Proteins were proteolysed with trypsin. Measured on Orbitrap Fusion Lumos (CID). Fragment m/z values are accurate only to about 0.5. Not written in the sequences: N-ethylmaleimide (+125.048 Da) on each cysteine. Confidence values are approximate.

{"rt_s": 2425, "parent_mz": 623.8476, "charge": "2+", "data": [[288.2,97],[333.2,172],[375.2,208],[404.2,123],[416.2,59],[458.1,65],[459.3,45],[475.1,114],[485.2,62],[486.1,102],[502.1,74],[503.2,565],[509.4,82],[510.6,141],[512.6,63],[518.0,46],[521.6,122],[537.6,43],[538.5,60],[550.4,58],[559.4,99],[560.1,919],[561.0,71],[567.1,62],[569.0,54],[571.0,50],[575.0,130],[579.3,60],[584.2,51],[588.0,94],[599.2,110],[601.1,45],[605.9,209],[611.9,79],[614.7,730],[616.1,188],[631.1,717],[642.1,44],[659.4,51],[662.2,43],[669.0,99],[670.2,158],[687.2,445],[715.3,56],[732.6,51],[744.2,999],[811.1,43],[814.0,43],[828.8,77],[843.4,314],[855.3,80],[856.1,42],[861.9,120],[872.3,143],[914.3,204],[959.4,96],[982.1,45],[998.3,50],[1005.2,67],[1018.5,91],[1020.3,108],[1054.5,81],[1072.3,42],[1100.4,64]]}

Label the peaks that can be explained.
288.2 (y2) | 375.2 (y3) | 560.1 (y5) | 631.1 (y6) | 744.2 (y7) | 843.4 (y8) | 914.3 (y9) | 521.6 (y10 2+) | 333.2 (b3) | 404.2 (b4) | 616.1 (b6) | 687.2 (b7) | 872.3 (b9) | 959.4 (b10) | 1072.3 (b11) | 599.2 (b6-NH3) | 670.2 (b7-NH3) | 855.3 (b9-NH3) | 1054.5 (b11-H2O) | 475.1 (a5) | 486.1 (b5-NH3 or y4-NH3) | 503.2 (y4 or b5) | 614.7 (parent-H2O 2+) | 561.0 (y5 isotope) | 856.1 (b9-NH3 isotope)

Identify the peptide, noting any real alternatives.
FGQAVLAGQSIR - 99%

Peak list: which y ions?
y2, y3, y5, y6, y7, y8, y9 and y10.

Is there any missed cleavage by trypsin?
Count: 0.